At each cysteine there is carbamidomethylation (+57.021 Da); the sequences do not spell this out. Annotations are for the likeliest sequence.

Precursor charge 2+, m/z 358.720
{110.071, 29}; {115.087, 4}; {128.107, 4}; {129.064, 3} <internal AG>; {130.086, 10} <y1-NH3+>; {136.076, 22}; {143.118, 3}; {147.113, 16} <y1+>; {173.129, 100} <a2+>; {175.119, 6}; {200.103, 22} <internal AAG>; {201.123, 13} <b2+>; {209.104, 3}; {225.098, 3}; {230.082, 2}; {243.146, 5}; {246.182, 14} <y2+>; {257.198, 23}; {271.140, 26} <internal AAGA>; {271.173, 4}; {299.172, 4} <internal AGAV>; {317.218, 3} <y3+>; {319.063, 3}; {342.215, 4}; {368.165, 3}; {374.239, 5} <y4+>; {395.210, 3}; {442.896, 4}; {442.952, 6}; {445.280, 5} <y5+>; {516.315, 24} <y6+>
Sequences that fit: {"SLAAGAVK": "almost certain"}
Backbone bonds with an ion: 6 of 7
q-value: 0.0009
Source protein: Maltose/maltodextrin transport system permease protein MalG (HMPREF9195_02126, A0AA87TFN9)
Measured neutral mass: 715.425 Da
Order taken from the database: S1-L2

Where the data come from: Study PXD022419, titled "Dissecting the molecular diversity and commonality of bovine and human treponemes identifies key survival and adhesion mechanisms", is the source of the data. The sample: material: cell pellet. The protease here was trypsin. The mass spectrometer used for acquisition was Q Exactive.